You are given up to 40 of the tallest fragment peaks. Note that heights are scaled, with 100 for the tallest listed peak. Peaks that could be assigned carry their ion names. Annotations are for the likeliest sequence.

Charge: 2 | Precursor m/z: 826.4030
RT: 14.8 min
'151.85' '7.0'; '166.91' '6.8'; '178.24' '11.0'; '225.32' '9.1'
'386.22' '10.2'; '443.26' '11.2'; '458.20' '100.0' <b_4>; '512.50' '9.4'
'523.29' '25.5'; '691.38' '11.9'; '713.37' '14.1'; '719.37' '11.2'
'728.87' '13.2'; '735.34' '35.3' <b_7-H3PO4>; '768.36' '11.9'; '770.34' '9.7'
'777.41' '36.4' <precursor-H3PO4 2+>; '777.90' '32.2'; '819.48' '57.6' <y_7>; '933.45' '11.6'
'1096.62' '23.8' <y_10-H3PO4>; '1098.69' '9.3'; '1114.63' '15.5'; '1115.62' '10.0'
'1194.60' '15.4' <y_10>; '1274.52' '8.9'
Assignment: RGEDPPT(+79.97)PPPRPQK (60%) / other (40%)

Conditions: Sample species: Mus musculus. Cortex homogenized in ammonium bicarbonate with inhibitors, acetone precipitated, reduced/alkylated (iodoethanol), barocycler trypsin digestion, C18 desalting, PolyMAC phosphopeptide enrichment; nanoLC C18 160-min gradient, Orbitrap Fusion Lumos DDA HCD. Conditions of this sample: strain: C57; material: sensorimotor cortex homogenate; treatment: alpha-synuclein preformed fibrils; time: 3 months post-injection; extract: phosphopeptide enrichment (PolyMAC). The digesting enzyme was trypsin. Recorded with HCD fragmentation (instrument: Orbitrap Fusion Lumos).